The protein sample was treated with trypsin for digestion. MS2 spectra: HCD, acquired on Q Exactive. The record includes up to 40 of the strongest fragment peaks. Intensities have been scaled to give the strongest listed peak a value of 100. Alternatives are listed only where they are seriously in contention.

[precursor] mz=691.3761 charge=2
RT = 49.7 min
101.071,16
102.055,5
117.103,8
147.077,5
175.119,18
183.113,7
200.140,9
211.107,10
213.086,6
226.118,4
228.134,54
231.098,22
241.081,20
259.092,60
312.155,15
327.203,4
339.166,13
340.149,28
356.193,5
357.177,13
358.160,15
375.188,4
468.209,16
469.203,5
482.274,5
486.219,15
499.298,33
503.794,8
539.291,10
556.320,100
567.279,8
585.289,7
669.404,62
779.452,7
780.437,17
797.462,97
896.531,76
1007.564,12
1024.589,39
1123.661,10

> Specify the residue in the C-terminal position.
Arginine [R].

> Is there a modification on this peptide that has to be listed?
Nope.

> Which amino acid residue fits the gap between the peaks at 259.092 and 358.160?
Gap of 99.068 observed, consistent with residue mass 99.068 for valine (V).

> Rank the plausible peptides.
EEVQVQLGPQVR, 99%

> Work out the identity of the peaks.
ion	m/z
Q immonium	101.071
a1	102.055
y1	175.119
VQ-CO internal	200.140
PQ internal	226.118
VQ internal	228.134
a2	231.098
b2-H2O	241.081
b2	259.092
VQV internal	327.203
EVQ-H2O internal	339.166
b3-H2O	340.149
QVQ internal	356.193
EVQ internal	357.177
b3	358.160
b4-H2O	468.209
y4-NH3	482.274
b4	486.219
y4	499.298
y5-NH3	539.291
y5	556.320
b5-H2O	567.279
b5	585.289
y6	669.404
y7-NH3	780.437
y7	797.462
y8	896.531
y9-NH3	1007.564
y9	1024.589
y10	1123.661

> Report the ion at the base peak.
The peak at m/z 556.320 belongs to y5, i.e. the last 5 residues (GPQVR), charge 1+.

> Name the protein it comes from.
Small ribosomal subunit protein uS11A (RpS14a, C0HKA0), residues 11 to 22.

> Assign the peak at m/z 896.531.
The peak at m/z 896.531 belongs to y8, i.e. the last 8 residues (VQLGPQVR), charge 1+.

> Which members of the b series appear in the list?
b2, b3, b4 and b5.